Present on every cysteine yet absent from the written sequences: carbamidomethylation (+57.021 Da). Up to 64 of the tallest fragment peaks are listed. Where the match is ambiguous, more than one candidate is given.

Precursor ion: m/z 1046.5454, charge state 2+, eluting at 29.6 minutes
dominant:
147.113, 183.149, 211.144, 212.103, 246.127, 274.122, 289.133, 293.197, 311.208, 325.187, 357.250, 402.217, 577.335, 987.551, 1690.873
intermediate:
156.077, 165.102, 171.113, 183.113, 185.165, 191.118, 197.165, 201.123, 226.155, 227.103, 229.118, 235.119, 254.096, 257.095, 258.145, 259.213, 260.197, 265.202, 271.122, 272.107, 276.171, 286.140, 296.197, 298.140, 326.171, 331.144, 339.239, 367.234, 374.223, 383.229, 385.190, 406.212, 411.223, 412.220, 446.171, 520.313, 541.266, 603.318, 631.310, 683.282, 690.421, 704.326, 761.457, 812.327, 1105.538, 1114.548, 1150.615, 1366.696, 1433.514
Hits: {"KCIPNLSEYPEAIGYPIK": "firm"}
Mods: only the fixed ones
Elemental formula: C96H150N22O28S
Matched intensity: 46%
Cleavages seen: 12 of 17
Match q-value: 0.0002
Residues whose order the peaks leave open: K1-C2, P4-L6, S7-E8, P10-E11
Ions assigned:
357.25  y3
402.22  b3
289.13  b2
147.11  y1
987.55  y9
325.19  int IPN
577.34  y5
1690.87  y15
298.14  int PEA
272.11  b2-NH3
271.12  b2-H2O
385.19  b3-NH3
704.33  int PNLSEY
1366.70  y12
520.31  y4
374.22  a3
260.20  y2
761.46  y7
631.31  int PEAIGY
1150.62  y10
690.42  y6
412.22  int PNLS
411.22  int PEAI
1105.54  b9
339.24  y3-H2O
541.27  int PNLSE

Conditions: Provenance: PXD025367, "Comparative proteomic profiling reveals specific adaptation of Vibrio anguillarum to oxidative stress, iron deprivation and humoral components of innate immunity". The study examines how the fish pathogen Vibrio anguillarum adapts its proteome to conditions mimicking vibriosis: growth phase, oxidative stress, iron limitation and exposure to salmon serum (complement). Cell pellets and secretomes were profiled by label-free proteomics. Protein cleavage by trypsin. These are HCD spectra acquired on Q Exactive.